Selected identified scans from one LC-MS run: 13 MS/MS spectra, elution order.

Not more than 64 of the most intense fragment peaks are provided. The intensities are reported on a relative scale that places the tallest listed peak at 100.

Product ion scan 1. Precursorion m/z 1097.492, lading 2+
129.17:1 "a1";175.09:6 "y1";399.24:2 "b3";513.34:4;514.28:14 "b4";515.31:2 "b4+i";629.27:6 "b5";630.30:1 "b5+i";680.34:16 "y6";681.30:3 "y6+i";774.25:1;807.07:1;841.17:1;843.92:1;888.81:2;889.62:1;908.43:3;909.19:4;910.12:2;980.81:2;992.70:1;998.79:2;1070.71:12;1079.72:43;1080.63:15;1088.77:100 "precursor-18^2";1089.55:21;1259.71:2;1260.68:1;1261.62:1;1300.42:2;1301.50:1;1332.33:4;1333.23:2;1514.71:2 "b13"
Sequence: RLEDDRAWQGTADGGMMER
Reliability: probable, 90%
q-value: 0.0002

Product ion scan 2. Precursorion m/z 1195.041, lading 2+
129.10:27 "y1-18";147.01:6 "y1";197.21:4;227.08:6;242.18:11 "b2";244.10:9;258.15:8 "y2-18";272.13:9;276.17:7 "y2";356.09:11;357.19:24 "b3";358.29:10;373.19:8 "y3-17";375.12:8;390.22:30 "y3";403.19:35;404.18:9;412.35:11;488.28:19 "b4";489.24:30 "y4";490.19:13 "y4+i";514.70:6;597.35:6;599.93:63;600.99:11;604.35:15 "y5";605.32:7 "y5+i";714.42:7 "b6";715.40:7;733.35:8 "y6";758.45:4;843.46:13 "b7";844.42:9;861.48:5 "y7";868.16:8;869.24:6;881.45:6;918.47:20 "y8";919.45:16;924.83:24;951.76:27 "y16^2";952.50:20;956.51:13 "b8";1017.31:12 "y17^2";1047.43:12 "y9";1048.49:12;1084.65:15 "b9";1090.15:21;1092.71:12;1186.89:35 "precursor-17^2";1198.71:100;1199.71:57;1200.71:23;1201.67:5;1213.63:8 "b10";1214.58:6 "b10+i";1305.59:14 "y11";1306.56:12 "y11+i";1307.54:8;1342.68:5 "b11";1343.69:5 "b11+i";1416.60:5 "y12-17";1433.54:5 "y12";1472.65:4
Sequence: IKDMPEELQEEEGQEDVNEK
Reliability: secure, 99%
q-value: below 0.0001

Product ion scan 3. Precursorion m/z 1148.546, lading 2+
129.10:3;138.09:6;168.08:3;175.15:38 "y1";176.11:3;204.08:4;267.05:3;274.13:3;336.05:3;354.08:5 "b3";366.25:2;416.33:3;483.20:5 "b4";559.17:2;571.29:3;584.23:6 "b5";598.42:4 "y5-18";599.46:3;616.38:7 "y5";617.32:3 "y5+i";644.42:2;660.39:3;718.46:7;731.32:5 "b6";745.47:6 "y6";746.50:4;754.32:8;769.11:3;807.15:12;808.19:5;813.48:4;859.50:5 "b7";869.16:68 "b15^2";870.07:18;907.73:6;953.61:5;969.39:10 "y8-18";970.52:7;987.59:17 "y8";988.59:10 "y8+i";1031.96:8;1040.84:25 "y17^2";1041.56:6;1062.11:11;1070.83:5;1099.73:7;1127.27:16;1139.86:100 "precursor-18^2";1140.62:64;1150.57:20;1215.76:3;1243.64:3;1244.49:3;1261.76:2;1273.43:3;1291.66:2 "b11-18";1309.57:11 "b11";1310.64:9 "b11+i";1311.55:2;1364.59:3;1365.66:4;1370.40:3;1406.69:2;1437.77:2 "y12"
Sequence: SEHETFKFTSDLEEGRLDR
Reliability: secure, 99%
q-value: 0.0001

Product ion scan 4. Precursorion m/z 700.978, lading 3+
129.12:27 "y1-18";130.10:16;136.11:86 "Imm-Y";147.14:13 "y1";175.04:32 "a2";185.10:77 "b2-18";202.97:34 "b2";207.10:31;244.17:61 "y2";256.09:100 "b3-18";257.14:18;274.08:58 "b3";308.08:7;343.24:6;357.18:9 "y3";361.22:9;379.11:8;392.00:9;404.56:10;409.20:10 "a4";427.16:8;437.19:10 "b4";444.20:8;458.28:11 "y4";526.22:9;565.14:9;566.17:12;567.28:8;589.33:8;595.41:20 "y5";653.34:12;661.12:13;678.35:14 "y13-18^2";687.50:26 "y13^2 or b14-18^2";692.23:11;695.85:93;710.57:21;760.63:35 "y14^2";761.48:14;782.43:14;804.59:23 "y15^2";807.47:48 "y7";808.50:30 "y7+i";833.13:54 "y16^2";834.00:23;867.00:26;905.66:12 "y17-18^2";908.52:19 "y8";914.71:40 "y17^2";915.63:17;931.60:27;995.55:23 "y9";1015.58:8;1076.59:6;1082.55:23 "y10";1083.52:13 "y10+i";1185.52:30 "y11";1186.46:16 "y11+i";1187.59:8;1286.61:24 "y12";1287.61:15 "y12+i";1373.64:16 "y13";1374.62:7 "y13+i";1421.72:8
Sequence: DSAYGSFSTCSSTPDHTLPK
Reliability: secure, 99%
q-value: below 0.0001

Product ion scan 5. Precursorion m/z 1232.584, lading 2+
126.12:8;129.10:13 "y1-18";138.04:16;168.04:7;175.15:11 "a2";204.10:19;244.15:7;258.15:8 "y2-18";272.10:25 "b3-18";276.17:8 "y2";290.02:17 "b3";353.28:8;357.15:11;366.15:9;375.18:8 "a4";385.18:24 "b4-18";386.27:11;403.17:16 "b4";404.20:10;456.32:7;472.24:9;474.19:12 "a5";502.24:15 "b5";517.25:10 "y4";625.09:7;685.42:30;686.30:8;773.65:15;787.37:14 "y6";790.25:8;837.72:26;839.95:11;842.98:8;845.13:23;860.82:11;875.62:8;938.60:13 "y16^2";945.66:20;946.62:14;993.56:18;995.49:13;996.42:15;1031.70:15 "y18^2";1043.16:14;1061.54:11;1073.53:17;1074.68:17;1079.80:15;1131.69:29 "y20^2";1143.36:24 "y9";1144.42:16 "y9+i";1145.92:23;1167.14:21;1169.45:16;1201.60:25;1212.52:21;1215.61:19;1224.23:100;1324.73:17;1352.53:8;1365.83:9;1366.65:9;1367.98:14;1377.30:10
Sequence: AMSLVSSDSEGEQNELRNLQEK
Reliability: secure, 99%
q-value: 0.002

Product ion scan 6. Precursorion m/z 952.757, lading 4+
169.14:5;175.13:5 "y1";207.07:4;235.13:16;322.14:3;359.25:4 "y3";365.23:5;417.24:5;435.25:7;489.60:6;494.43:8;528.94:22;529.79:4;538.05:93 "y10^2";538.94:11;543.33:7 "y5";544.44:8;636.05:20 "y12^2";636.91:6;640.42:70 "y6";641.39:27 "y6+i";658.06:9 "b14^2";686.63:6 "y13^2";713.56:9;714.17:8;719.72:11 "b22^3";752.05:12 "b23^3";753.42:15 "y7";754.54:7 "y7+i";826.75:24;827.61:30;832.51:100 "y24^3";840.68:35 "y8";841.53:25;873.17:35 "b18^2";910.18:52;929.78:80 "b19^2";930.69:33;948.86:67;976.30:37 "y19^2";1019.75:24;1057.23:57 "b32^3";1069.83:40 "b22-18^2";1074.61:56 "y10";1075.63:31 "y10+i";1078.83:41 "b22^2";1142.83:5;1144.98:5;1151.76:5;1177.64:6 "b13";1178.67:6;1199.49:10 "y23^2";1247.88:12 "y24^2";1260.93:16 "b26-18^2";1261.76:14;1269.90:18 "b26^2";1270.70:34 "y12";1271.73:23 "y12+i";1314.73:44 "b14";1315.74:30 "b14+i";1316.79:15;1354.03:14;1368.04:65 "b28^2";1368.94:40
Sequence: GDGLVAPRPGSVAHPPHVIPNSPPSTPVPHSLPPSPSR
Reliability: probable, 90%
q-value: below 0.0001

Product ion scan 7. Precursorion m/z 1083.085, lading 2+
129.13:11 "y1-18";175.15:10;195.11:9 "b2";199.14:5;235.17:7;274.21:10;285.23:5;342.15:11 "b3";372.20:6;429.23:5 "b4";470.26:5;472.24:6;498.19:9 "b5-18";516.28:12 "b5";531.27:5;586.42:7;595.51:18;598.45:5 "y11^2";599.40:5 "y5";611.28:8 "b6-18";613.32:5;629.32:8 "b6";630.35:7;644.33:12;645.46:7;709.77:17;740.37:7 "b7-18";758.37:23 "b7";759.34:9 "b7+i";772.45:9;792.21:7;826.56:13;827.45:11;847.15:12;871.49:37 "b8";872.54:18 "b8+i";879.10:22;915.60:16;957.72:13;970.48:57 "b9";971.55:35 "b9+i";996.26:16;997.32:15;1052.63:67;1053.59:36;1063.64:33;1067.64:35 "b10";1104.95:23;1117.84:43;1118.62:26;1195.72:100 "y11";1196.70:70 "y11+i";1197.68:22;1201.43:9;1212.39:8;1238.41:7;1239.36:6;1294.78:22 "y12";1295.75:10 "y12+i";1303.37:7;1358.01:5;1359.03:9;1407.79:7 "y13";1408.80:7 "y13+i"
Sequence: GHFSSLELVPPSTLTTTHLK
Reliability: secure, 98%
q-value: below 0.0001

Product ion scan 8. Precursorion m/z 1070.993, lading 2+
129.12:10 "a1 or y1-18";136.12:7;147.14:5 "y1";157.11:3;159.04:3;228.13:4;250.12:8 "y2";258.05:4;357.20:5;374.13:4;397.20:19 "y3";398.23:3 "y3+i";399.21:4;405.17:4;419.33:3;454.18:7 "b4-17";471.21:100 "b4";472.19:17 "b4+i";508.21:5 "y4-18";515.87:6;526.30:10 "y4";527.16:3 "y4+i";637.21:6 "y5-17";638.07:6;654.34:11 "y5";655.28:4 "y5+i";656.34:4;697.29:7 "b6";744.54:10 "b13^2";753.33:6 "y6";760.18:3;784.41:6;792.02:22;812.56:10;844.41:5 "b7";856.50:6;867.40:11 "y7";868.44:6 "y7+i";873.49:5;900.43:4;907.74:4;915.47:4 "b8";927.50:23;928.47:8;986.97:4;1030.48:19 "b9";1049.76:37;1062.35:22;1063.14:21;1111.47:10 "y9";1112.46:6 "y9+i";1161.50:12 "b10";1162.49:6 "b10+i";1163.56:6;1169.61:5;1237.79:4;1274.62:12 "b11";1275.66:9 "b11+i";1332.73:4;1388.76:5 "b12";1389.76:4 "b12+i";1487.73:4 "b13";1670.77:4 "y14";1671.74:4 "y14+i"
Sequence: RQADPEFADMINVQEFCK
Reliability: secure, 99%
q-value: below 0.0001

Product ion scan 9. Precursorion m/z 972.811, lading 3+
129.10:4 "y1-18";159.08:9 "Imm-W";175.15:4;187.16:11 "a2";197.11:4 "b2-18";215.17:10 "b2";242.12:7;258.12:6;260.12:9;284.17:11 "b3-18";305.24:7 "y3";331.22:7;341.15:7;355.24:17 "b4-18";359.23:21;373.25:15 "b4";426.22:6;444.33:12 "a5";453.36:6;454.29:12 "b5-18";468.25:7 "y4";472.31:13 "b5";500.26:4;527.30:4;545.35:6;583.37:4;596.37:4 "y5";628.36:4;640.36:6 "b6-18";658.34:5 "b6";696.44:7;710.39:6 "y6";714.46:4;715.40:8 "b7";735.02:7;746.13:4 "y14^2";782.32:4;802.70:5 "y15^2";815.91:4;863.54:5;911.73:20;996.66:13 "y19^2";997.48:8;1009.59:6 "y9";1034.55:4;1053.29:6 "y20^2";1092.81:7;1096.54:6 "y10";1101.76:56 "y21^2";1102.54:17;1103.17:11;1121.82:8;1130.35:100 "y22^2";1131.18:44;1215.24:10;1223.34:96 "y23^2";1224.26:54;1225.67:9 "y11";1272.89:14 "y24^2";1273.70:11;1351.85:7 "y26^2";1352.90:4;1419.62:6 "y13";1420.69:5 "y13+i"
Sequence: ITSAVWGPLGECVIAGHESGELNQYSAK
Reliability: secure, 99%
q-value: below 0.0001

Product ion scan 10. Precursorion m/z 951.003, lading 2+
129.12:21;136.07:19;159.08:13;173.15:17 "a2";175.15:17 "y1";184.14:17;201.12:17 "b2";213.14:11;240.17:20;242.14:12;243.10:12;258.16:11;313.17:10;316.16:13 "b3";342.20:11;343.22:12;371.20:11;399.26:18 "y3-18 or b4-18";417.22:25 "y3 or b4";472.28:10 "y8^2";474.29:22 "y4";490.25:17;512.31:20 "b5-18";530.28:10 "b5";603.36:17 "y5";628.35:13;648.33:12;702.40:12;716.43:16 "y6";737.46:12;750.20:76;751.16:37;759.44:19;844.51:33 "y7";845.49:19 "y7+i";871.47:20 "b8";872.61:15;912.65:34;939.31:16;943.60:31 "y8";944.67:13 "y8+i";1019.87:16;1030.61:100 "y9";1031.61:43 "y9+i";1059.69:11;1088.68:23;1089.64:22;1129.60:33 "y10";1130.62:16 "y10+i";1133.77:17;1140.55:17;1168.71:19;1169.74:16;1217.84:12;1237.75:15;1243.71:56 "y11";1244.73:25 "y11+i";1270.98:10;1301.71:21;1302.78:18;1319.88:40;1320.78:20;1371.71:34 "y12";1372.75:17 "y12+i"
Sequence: SLDTLQNVSVQLEGLER
Reliability: secure, 98%
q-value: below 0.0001

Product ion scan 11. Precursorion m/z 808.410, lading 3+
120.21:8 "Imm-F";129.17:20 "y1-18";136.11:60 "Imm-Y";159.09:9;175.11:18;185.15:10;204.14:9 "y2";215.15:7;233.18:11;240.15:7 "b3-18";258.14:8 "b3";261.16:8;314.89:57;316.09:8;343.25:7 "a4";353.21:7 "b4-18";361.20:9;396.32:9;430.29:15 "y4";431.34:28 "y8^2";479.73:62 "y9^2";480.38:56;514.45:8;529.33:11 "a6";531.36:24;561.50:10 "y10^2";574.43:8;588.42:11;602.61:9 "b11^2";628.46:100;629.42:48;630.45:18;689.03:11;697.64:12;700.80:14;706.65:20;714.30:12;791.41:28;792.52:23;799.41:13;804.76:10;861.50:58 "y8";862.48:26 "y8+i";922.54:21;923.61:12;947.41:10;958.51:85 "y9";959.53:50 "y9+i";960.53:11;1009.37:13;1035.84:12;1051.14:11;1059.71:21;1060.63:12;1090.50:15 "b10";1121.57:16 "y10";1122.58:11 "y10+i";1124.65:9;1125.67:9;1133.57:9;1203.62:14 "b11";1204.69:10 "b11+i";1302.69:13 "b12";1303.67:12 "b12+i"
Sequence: LGSLADEFKELVYPPGYNPEGK
Reliability: probable, 90%
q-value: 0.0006

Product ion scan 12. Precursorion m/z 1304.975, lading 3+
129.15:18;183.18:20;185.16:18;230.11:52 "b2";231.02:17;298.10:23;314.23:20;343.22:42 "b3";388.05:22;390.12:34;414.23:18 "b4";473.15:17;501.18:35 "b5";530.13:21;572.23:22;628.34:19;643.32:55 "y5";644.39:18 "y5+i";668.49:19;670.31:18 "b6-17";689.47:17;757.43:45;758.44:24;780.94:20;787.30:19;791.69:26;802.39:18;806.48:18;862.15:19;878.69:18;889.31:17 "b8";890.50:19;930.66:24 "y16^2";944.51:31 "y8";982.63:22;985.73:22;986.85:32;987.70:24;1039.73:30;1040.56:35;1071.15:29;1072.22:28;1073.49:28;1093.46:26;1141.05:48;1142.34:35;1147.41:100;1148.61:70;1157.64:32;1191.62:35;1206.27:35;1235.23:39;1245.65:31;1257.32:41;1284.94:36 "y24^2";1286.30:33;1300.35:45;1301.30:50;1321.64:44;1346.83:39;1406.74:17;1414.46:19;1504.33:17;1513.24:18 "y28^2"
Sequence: TQLASWSDPTEETGPVAGILDTETLEKVSITEAMHR
Reliability: probable, 90%
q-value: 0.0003

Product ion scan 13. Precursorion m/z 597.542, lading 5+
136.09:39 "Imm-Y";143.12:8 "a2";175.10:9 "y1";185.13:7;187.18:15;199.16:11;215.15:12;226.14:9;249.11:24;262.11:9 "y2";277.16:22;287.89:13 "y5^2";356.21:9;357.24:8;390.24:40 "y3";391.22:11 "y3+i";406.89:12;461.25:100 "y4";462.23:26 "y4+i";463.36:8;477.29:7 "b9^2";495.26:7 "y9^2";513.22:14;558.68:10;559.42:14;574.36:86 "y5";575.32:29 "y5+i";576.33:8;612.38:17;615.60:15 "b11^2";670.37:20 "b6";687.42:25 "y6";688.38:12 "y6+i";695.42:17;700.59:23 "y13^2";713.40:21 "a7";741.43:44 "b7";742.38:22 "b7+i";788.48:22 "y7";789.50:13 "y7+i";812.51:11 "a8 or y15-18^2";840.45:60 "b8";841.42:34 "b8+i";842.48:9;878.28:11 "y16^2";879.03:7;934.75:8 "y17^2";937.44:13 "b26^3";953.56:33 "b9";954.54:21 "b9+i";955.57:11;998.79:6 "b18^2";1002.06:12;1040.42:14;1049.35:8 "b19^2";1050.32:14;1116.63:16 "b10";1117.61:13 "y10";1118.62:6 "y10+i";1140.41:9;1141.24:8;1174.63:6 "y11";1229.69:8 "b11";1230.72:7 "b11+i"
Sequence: GLVREDAVLYLLEIPKGETVTILAQSR
Reliability: secure, 99%
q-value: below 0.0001

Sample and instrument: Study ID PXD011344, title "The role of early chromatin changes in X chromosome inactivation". The sample was sourced from Mus musculus. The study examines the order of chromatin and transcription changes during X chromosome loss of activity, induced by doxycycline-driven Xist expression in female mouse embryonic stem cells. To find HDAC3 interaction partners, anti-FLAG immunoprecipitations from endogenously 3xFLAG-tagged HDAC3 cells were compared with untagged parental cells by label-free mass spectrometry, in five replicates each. Sample conditions: strain: TX1072 female embryonic stem cell line or derived clone; material: embryonic stem cell nuclear extract; extract: anti-FLAG immunoprecipitation, on-bead digest. The digesting enzyme was trypsin. Spectra from Orbitrap Fusion, fragmentation method HCD. Fragments were measured at unit resolution, so match them within 0.5 m/z.